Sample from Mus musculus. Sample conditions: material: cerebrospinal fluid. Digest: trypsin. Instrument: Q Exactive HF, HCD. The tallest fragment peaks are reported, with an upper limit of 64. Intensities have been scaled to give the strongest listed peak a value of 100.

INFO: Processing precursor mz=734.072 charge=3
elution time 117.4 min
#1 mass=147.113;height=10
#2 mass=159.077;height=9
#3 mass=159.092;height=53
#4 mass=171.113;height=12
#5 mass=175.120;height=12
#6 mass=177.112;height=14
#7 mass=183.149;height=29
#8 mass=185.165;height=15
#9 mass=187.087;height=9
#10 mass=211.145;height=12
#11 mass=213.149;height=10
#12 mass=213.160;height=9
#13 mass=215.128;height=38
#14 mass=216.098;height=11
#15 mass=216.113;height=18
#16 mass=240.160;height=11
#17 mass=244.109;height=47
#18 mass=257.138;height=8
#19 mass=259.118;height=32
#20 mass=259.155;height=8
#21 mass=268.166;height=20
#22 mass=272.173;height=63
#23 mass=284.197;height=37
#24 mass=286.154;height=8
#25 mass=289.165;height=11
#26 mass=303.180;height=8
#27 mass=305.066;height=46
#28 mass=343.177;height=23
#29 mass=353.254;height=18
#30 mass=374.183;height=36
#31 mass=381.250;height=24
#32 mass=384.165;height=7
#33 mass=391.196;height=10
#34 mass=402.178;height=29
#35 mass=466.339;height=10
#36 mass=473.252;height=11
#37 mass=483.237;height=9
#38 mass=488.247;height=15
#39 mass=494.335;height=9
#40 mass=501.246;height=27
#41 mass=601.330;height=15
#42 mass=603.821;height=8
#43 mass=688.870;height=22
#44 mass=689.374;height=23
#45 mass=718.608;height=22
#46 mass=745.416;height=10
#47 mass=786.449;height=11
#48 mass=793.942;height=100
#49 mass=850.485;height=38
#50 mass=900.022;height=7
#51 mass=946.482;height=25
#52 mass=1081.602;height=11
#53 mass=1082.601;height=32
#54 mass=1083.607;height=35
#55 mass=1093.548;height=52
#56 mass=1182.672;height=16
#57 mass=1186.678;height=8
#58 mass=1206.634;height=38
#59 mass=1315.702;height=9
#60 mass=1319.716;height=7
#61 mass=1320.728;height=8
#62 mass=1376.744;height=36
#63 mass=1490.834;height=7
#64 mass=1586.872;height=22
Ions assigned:
159.077 → b2
159.092 → imm(W)
171.113 → internal IG
175.120 → y1
183.149 → internal IP-CO
185.165 → internal VI-CO
211.145 → internal IP
213.160 → internal VI
216.098 → b3
216.113 → internal GW-CO
244.109 → internal GW
268.166 → internal PIG
272.173 → y2
284.197 → internal IGL
286.154 → internal WV
343.177 → internal GWV
374.183 → a4
381.250 → internal IPIG
384.165 → b4-H2O
402.178 → b4
473.252 → a5
483.237 → b5-H2O
488.247 → y4
494.335 → internal PIGLL
501.246 → b5
601.330 → y5
603.821 → y9 2+
688.870 → y11 2+
689.374 → y11 2+ 13C
745.416 → y12 2+
786.449 → y6
793.942 → y13 2+
850.485 → y14 2+
900.022 → y15 2+
946.482 → y7
1093.548 → y8
1206.634 → y9
1319.716 → y10
1320.728 → y10 13C
1376.744 → y11
1586.872 → y13
Top hit: SAGWVIPIGLLFC(+57.02)K(+57.02)LSEPR, probability 0.90
Molecular formula: C102H162N26O26S; Theoretical neutral mass: 2199.1874 Da; Bonds covered: 16 of 18; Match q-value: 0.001